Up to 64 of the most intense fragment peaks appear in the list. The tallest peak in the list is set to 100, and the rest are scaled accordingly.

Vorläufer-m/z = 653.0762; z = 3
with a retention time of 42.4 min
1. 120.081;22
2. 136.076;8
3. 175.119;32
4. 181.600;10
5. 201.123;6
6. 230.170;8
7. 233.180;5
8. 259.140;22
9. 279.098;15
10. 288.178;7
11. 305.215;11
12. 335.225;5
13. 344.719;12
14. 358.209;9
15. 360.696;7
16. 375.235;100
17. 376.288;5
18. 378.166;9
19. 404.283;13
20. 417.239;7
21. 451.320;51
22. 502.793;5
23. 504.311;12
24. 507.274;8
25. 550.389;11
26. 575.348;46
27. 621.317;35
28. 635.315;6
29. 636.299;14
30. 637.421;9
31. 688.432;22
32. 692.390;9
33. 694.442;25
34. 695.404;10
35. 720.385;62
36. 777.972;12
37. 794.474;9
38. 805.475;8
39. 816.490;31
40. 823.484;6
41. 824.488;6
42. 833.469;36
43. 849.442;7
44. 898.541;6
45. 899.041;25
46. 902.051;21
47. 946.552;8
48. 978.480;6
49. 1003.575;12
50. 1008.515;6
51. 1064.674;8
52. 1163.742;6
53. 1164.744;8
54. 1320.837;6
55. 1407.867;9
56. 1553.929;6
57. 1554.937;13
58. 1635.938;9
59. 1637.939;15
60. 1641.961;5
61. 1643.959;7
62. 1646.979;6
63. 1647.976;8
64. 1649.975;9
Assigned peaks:
* 175.12 = y1
* 120.08 = Imm-F
* 404.28 = b1
* 305.22 = whole tag
* 695.40 = b4
* 794.47 = b5
* 1164.74 = y8 M+1
* 1064.67 = y7
* 1553.93 = y12
* 1163.74 = y8
* 376.29 = a1
Proposed peptide: [TMTpro]-VFSGVVSTGLK[TMTpro]VR
Confidence: highly likely, 90%
Mods: a TMTpro tag on the N-terminus and a TMTpro tag on K11 | Error: +2.6 ppm | Share of listed intensity explained: 14% | Bonds covered: 5 of 12 | Source protein: Elongation factor 2 (Eef2, P58252) | Position in protein: 416-428 | Organism: Mus musculus | Order not fixed by the main ion series: F2-G4, S7-V12
Probable second peptide in the scan: [TMTpro]-SDNVLLGMEGSVK[TMTpro] [z=3] - y1 451.32, b2 507.27, y2 550.39, b3 621.32, y3 637.42, y4 694.44, b4 720.39, y5 823.48, b5 833.47, b6 946.55, b7 1003.58

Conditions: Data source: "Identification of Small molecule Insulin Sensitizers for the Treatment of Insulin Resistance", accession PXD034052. The sample derives from Mus musculus. The sample: multiplex: pooled TMTpro-16plex channels of mixed experimental conditions. Enzyme: trypsin. Fragment spectra were generated by HCD and measured on Orbitrap Eclipse.